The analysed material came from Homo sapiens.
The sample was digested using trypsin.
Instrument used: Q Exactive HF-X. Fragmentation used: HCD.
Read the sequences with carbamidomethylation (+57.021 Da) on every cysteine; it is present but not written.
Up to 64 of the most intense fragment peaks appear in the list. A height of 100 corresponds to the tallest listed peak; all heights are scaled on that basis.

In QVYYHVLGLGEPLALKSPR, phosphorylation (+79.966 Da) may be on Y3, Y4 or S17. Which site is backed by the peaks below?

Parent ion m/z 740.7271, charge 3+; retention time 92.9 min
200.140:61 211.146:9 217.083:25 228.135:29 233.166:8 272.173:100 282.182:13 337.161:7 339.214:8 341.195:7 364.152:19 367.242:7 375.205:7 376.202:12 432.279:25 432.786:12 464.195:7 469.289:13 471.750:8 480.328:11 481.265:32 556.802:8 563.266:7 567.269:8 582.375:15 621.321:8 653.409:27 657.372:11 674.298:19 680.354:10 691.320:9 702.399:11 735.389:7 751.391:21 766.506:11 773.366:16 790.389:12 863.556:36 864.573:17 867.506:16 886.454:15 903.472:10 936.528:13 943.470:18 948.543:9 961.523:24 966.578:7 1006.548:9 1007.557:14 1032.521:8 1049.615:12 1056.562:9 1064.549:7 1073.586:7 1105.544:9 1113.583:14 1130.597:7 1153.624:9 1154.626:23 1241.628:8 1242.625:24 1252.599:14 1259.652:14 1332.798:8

The fragment evidence, y8(2+) at 481.265, y6 at 751.391 and y8 at 961.523, agrees with S17 but not with Y4. With the modification on S17 there is a fit to y8(2+) at 481.265, y6 at 751.391 and y8 at 961.523; with it on Y3 there is not. Modification site S17, peptide QVYYHVLGLGEPLALKS[+79.9663]PR.

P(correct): 99%
Matched peaks:
- y2, 272.173
- a2, 200.140
- y8-98, 863.556
- y8(2+), 481.265
- b2, 228.135
- y6-98, 653.409
- y8-98(2+), 432.279
- b11-17, 1242.625
- y8, 961.523
- y6, 751.391
- b5-17, 674.298
- b8-17, 943.470
- b6-17, 773.366
- b7-17, 886.454
- y5-98, 582.375
- b10-17, 1113.583
- b11, 1259.652
- y4-98, 469.289
- int. PLA, 282.182
- y6(2+), 376.202
- y10-98, 1049.615
- b6, 790.389
- y7-98, 766.506
- b7, 903.472
- y5, 680.354
- b5, 691.320
- b9-17, 1056.562
- int. PL, 211.146
- b10-18(2+), 556.802
- y13-98, 1332.798
- y4, 567.269
- b11-18, 1241.628
- b8-18(2+), 471.750
- b11-18(2+), 621.321
- b9, 1073.586
- y3-98, 341.195
- b13(2+), 735.389
- int. YYH, 464.195
- int. VYYH, 563.266
- b10, 1130.597
- b5-18(2+), 337.161